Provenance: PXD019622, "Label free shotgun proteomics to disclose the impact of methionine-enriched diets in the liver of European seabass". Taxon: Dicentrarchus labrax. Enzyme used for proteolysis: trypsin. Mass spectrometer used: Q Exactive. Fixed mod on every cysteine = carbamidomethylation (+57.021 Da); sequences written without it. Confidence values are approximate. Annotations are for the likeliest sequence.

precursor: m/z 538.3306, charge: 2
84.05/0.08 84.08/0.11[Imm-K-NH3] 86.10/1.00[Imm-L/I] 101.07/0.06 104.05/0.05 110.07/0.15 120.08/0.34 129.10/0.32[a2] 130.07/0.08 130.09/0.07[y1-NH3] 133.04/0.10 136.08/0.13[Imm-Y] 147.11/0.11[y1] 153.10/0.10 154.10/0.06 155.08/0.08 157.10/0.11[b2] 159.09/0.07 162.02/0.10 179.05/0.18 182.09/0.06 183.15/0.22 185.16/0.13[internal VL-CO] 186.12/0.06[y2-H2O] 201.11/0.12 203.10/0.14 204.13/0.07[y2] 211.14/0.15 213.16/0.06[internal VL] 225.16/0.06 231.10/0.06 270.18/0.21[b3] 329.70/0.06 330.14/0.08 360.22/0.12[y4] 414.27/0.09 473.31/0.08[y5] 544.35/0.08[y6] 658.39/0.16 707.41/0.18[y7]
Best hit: GVLVYAIGVGK
Assignment confidence: almost certain
Next best: none
Modified residues: none
Elemental formula: C51H86N12O13
Calculated monoisotopic mass: 1074.6437 Da
Mass error: +2.7 ppm
Share of listed intensity explained: 52%
Bonds covered: 8 of 10